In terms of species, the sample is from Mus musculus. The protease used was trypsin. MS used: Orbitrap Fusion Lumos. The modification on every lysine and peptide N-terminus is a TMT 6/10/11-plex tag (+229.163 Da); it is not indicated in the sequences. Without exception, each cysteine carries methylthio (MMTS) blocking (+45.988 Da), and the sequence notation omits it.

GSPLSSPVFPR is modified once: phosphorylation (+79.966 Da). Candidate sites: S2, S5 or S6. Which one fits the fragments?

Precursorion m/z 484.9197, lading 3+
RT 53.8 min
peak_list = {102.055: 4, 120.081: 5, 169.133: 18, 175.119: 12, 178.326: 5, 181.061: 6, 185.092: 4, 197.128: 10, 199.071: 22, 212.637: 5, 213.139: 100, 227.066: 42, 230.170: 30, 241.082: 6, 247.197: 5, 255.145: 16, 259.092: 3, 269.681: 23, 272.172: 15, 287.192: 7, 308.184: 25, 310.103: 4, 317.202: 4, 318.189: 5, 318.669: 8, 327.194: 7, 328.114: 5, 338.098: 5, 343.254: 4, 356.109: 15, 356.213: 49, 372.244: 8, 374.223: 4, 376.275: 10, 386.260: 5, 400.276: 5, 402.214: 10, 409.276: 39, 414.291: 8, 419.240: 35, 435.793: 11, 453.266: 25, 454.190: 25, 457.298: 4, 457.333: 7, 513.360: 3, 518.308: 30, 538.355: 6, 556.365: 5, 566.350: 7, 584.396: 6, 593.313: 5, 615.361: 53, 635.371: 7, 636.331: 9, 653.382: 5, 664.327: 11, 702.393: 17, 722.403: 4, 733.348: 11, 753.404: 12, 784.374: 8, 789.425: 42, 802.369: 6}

The modification is located at S2, i.e. GS(ph)PLSSPVFPR. The evidence from b2 at 454.190, b4 at 664.327 and y7 at 789.425 fits S2 and not S5. ion(s): b2 at 454.190, y6 at 702.393 and y7 at 789.425 | fits: S2 | does not fit: S6.

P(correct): 99%
Fragment ions: y1 (175.119); y2 (272.172); y3 (419.240); y4 (518.308); y5 (615.361); y5++ (308.184); y6 (702.393); y7 (789.425); b1 (287.192); b2 (454.190); b4 (664.327); y2-NH3 (255.145); y3-NH3 (402.214); b2-H3PO4 (356.213); b3-H3PO4 (453.266); b4-H3PO4 (566.350); b5-H3PO4 (653.382); b5-H2O (733.348); a4 (636.331); internal PV-CO (169.133); internal SP (185.092); internal PV (197.128); immonium F (120.081); cleaved tag (230.170)